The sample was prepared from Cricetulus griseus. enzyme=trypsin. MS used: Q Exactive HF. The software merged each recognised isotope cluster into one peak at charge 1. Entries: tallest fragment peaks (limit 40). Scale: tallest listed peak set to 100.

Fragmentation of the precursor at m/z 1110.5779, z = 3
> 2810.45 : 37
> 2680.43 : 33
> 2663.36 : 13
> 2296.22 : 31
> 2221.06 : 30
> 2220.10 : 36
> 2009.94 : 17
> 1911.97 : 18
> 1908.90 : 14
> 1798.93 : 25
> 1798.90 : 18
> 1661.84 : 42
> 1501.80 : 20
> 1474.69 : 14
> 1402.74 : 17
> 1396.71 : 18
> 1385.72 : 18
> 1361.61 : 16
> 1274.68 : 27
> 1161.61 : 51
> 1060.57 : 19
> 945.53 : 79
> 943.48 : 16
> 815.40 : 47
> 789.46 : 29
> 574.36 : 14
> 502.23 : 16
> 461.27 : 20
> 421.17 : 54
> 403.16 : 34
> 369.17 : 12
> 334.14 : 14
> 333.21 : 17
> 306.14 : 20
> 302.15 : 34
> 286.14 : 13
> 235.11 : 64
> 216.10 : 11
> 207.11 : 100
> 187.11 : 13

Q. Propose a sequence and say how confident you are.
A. SFADVEGTNLASLLLHC[+57.0215]VQLTDGVSQIQSVK (confidence 0.99)

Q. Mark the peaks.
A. 187.11 is int(VS); 207.11 is a2; 216.10 is int(TN); 235.11 is b2; 286.14 is int(ADV); 306.14 is b3; 333.21 is y3; 334.14 is int(FAD); 403.16 is b4-H2O; 421.17 is b4; 461.27 is y4; 502.23 is b5-H2O; 574.36 is y5; 789.46 is y7; 945.53 is y9; 1060.57 is y10; 1161.61 is y11; 1274.68 is y12; 1385.72 is y13-NH3; 1396.71 is y26-H2O(2+); 1402.74 is y13; 1501.80 is y14; 1661.84 is y15; 1798.90 is y16; 1911.97 is y17; 2296.22 is y21; 2810.45 is y26